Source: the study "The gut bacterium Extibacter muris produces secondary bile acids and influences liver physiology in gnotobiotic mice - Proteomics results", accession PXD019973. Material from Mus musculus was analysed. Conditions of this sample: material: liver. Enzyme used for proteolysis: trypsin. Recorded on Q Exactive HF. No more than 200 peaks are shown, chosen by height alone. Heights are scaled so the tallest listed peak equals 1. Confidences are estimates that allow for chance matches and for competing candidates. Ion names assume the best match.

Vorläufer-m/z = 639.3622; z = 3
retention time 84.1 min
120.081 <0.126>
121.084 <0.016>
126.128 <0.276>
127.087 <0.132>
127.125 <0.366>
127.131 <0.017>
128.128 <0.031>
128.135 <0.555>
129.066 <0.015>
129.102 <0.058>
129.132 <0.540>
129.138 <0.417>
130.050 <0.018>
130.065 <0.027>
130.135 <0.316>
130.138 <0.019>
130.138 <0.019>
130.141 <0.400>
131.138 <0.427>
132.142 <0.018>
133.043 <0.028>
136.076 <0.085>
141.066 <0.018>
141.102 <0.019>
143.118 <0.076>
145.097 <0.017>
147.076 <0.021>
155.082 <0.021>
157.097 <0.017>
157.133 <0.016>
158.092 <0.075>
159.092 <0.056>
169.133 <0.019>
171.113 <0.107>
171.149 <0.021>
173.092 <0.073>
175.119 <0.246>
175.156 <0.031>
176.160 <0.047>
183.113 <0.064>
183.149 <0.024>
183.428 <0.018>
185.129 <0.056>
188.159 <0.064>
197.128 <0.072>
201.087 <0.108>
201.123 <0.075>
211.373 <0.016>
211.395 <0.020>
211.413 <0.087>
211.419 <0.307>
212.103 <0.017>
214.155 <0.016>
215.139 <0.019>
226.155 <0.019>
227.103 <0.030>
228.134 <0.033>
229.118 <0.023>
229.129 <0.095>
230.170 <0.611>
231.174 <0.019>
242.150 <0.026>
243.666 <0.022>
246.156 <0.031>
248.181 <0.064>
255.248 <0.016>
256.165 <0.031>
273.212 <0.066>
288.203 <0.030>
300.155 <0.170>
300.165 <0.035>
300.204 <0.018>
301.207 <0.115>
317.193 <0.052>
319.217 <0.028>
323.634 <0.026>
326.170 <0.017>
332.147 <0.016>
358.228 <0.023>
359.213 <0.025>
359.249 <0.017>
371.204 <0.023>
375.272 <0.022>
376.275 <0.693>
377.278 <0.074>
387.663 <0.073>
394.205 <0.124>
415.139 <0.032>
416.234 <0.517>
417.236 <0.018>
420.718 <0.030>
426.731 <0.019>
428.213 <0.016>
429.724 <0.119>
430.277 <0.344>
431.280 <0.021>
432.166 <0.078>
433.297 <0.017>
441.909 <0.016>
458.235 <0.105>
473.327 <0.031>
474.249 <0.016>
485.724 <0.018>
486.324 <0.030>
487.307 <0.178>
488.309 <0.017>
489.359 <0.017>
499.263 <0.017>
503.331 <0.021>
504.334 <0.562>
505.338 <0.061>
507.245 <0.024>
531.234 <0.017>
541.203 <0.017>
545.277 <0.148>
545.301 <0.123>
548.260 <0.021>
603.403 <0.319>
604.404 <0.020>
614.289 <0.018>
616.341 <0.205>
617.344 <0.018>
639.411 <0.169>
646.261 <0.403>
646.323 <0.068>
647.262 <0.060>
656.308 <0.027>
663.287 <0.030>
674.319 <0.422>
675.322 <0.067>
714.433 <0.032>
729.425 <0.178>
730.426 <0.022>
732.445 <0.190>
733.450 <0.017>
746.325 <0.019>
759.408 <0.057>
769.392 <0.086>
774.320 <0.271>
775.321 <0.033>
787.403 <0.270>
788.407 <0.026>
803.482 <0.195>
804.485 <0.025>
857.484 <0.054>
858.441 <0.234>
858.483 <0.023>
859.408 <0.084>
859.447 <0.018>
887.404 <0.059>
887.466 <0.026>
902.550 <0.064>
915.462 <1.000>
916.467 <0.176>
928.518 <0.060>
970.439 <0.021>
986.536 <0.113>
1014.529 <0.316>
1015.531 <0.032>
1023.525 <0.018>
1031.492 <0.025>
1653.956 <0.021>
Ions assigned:
376.275,y1 +K[+229.1629]
504.334,y2 +Q
603.403,y3 +V
732.445,y4 +E
803.482,y5 +A
902.550,y6 +V
301.207,b1 +[+229.1629]-A
416.234,b2 +N[+0.9840]
545.277,b3 +E
674.319,b4 +E
787.403,b5 +L
858.441,b6 +A
915.462,b7 +G
1014.529,b8 +V
359.249,y1-NH3
486.324,y2-H2O
487.307,y2-NH3
714.433,y4-H2O
656.308,b4-H2O
769.392,b5-H2O
273.212,a1
646.323,a4
759.408,a5
887.466,a7
986.536,a8
129.066,internal AG
129.102,internal GV-CO
143.118,internal VA-CO
157.097,internal GV
157.133,internal LA-CO
171.113,internal VA
173.092,internal AE-CO
185.129,internal LA
201.087,internal AE
201.123,internal EV-CO
228.134,internal VQ
229.118,internal EV
242.150,internal LAG
256.165,internal GVV
300.155,internal VAE
428.213,internal AEVQ
230.170,tag ion
126.128,reporter
127.125,reporter
127.131,reporter
128.128,reporter
128.135,reporter
129.132,reporter
129.138,reporter
130.135,reporter
130.138,reporter
130.138,reporter
130.141,reporter
131.138,reporter
132.142,reporter iso1
231.174,tag ion iso1
377.278,y1 iso1
417.236,b2 iso1
488.309,y2-NH3 iso1
505.338,y2 iso1
604.404,y3 iso1
675.322,b4 iso1
733.450,y4 iso1
788.407,b5 iso1
804.485,y5 iso1
859.447,b6 iso1
916.467,b7 iso1
1015.531,b8 iso1
Sequence: [+229.1629]-AN[+0.9840]EELAGVVAEVQK[+229.1629]
P(correct): 99%
Elemental formula: C78[13C]8H144N18[15N]2O28; Precursor mass error: -1.1 ppm; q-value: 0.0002; Organism: Mus musculus; Order taken from the database: none